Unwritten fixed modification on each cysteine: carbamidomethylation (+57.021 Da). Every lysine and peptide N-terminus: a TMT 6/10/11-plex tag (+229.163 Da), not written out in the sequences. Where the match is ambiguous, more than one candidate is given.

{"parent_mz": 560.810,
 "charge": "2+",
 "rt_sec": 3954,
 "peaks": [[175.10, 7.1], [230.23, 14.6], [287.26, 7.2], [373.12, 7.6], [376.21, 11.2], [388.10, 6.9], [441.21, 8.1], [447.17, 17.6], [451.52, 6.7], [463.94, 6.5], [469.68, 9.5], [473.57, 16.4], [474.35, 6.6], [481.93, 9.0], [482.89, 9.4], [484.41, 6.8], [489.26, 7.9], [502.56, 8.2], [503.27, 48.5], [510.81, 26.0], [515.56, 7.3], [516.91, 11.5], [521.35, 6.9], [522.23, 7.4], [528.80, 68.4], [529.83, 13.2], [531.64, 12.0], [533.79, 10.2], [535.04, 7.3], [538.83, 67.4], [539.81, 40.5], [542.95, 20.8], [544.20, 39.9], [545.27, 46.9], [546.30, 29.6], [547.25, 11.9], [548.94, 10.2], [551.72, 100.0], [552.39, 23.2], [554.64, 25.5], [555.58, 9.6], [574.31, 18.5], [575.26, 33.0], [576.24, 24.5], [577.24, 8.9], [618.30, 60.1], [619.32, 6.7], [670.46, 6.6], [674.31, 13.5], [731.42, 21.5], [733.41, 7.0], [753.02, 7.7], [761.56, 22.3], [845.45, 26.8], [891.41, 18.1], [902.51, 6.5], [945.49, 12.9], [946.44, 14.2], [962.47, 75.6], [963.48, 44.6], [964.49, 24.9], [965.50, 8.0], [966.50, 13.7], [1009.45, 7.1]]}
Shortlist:
  GTTELNTR [near certain]
Share of listed intensity explained: 25%; Bond coverage: 7 of 7; Protein: Phosphatidylcholine translocator ABCB4 (Abcb4, Q08201); Position in protein: 166-173; Taxon: Rattus norvegicus; Measured neutral mass: 1119.605 Da; Order not fixed by the main ion series: none
Fragment ions: y1 at 175.10, b1 at 287.26, y3-NH3 at 373.12, b2 at 388.10, b3 at 489.26, y4 at 503.27, prec-H2O 2+ at 551.72, b4 at 618.30, b4 iso1 at 619.32, b5 at 731.42, y6 at 733.41, b6 at 845.45, b7 at 946.44

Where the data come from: organism=Rattus norvegicus. Recorded for this sample: strain: Han Wistar (RjHan:WI); time: 12 weeks on diet; diet: CDAA and CSAA animals mixed in one TMT plex. The proteins were cleaved with trypsin. The mass spectrometer used was Orbitrap Fusion Lumos, with CID as the fragmentation method. Fragment m/z values are accurate only to about 0.5.